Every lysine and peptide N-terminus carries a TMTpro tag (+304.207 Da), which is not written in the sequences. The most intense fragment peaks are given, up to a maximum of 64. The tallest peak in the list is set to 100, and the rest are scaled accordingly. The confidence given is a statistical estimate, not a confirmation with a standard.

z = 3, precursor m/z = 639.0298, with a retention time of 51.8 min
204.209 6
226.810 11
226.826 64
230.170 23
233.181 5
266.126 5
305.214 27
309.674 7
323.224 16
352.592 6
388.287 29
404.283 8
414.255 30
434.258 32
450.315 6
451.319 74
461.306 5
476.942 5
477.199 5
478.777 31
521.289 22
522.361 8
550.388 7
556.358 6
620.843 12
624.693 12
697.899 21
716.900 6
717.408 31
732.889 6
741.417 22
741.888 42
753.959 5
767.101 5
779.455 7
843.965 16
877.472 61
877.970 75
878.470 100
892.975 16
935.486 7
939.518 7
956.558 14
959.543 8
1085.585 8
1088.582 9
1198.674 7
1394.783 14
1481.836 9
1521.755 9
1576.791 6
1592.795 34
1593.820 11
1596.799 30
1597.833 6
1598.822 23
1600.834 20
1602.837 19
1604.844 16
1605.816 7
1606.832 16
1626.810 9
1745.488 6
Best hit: ESPVLEEGYRK - 0.99
Modified residues: only the fixed ones; Theoretical neutral mass: 1914.0708 Da; Error: -1.7 ppm; Matched intensity: 32%; Taxon: Bdellovibrio bacteriovorus; Observed mass: 1914.068 Da; Residues the ladder does not order: P3-V4, G8-R10
Explained peaks: y1 = 451.319, b1 = 434.258, b4 = 717.408, y5^2 = 478.777, y4^2 = 414.255, cleaved tag = 305.214, b2 = 521.289, y10^2 = 741.417, y9^2 = 697.899, y5 = 956.558, y9 = 1394.783, y10 = 1481.836, b7 = 1088.582, y6 = 1085.585, b6 = 959.543, y7 = 1198.674, y5-NH3 = 939.518, b10^2 = 732.889

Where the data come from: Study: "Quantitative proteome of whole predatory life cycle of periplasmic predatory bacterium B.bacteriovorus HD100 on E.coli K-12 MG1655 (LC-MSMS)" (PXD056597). The sample under study is from Bdellovibrio bacteriovorus HD100. Sample details: strain: HD100 and K-12 MG1655; material: cell pellet; genotype: wild type; medium: Ca/HEPES buffer. Peptides were produced with trypsin as the protease. Instrument | Orbitrap Fusion Lumos.